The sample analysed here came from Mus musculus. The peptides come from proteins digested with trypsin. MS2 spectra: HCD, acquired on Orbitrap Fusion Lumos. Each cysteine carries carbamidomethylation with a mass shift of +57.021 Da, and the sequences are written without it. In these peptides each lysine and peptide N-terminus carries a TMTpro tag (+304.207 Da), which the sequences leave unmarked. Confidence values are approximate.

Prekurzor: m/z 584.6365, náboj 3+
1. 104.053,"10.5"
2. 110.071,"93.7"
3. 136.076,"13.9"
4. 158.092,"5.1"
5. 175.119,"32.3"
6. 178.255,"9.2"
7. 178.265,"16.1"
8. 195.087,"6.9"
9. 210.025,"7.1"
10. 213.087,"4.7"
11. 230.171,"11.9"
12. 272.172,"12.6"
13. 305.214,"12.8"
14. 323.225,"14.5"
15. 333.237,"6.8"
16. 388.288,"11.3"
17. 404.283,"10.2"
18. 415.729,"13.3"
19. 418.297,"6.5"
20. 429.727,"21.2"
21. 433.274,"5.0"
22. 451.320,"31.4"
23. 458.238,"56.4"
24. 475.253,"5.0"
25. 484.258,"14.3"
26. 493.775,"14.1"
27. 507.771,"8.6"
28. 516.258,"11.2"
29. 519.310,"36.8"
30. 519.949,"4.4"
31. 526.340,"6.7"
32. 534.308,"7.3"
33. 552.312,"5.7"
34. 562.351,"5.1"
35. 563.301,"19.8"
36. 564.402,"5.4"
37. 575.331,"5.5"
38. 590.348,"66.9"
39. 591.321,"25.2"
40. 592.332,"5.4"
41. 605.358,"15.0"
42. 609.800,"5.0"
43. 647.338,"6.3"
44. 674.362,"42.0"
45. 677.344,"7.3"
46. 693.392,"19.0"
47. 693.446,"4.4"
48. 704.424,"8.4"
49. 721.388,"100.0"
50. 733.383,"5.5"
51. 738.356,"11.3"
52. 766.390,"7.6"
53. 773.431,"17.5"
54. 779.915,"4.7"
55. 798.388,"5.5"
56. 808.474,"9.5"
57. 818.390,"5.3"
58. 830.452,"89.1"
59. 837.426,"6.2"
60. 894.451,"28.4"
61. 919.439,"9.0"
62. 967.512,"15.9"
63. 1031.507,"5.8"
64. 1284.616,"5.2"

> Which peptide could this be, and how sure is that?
{"VDAMHGVM(+15.99)GPYVR": "99%"}

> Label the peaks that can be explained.
y1 175.119, y4 534.308, y5 591.321, y6 738.356, y7 837.426, y8 894.451, y9 1031.507, y9 2+ 516.258, b1 404.283, b2 519.310, b3 590.348, b4 721.388, b5 2+ 429.727, b6 2+ 458.238, b7 2+ 507.771, b9 2+ 609.800, y1-NH3 158.092, y6-CH4SO 674.362, y7-CH4SO 773.431, y8-CH4SO 830.452, y9-CH4SO 967.512, y9-CH4SO 2+ 484.258, y12-CH4SO 1284.616, a3 562.351, a4 693.392, precursor-CH4SO 3+ 563.301, HG internal 195.087, Imm-M 104.053, Imm-H 110.071, Imm-Y 136.076, whole tag 305.214